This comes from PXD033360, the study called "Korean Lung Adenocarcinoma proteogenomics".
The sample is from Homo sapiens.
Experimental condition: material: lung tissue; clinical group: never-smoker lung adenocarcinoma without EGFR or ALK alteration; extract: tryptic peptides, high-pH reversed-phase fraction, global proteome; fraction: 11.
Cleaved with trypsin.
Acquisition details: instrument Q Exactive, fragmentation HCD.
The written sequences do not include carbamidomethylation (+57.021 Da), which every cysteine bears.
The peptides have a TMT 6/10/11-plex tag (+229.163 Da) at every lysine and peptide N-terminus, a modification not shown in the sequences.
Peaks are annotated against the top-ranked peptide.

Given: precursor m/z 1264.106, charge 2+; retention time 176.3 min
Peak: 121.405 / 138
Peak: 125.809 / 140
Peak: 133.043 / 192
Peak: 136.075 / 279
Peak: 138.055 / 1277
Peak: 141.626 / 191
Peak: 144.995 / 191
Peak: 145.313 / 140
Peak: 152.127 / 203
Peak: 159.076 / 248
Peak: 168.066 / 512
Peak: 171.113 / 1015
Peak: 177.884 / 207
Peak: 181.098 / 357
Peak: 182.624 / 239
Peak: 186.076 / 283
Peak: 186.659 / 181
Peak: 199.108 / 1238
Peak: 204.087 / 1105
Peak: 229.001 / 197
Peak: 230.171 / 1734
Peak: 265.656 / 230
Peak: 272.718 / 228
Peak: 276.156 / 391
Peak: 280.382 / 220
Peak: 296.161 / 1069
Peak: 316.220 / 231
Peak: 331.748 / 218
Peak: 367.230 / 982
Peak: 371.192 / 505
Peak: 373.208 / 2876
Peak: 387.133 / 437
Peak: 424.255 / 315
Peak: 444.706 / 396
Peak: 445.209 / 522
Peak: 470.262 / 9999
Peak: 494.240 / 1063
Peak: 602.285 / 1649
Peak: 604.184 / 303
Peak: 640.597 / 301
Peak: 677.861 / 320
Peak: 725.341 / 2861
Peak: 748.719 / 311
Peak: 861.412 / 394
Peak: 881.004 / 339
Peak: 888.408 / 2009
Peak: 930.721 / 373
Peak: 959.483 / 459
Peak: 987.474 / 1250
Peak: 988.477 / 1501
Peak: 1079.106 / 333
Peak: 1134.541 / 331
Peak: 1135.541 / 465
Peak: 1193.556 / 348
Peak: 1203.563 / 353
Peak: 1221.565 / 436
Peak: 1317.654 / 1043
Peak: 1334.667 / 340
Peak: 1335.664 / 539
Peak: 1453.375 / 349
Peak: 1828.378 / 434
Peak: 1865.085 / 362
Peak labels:
mz,ion
133.043,C(cam) immonium
136.075,Y immonium
159.076,int TG
171.113,int PT-CO
181.098,int PT-H2O
199.108,int PT
230.171,intact tag
276.156,y_3
296.161,int PPT
367.230,b_1
373.208,y_4
387.133,int CEP
424.255,b_2
470.262,y_5
725.341,b_5
888.408,b_6
959.483,a_7
987.474,b_7
988.477,b_7 13C
1134.541,b_8
1135.541,b_8 13C
1193.556,y_11
1203.563,b_9-H2O
1221.565,b_9
1334.667,b_10
1335.664,b_10 13C
Suggested sequence: HGGEDYVFSLLTGYCEPPTGV
Assignment confidence: 0.99
Alternatives: -
PTMs: only the fixed ones
Calculated monoisotopic mass: 2526.1940 Da
Explained intensity: 68%
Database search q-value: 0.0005
Species: Homo sapiens